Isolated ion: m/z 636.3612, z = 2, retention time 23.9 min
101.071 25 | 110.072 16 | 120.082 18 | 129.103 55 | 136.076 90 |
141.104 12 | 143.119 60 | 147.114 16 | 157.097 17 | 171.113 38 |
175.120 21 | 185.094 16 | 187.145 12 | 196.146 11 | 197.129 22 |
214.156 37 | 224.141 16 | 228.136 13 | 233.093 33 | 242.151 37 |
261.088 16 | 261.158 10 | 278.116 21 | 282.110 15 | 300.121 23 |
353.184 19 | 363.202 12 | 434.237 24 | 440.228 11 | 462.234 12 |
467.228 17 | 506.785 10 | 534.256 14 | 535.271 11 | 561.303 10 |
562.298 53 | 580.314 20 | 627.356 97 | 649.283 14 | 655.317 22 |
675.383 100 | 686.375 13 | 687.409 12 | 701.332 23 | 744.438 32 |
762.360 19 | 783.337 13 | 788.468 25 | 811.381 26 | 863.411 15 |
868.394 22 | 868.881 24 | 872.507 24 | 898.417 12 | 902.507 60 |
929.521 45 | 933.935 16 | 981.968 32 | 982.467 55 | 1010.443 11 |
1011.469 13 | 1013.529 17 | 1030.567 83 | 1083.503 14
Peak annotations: 175.120 [y1]; 744.438 [y7]; 929.521 [y10]; 1030.567 [y11]; 171.113 [b2]; 242.151 [b3]; 506.785 [y11-18^2]; 224.141 [b3-18]; 143.119 [a2]; 214.156 [a3]; 627.356 [parent-18^2]; 101.071 [immonium Q]
Putative peptide: LGATGGAGALLSQR
Conf.: confident, 99%
Modifications: none; Molecular formula: C53H94N18O18; Monoisotopic mass: 1270.6993 Da; Precursor mass error: +6.7 ppm; Backbone bonds with an ion: 5 of 13; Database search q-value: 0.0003; Order taken from the database: L1-G2, G5-A7, G8-Q13

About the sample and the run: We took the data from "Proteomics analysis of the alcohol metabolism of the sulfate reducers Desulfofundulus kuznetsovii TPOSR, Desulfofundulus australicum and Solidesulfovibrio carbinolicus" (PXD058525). Label-free proteomics of sulfate-reducing bacteria grown on different alcohols as electron donors, with lactate as a non-alcohol control, to identify the alcohol dehydrogenases and aldehyde oxidoreductases used. Desulfofundulus kuznetsovii TPOSR was grown on methanol, ethanol, propanediols, butanol, pentanol and heptanol, with and without cobalt and vitamin B12. Desulfofundulus australicum and Solidesulfovibrio carbinolicus were grown on methanol, ethanol and lactate, in biological triplicates. Experimental condition: material: cells; genotype: wild type; treatment: electron donor: methanol; dose: 20 mM; medium: sulfate basal medium with cobalt and vitamin B12; time: mid-exponential phase. Protease: trypsin. The mass spectrometer used was Orbitrap Exploris 480, with HCD as the fragmentation method.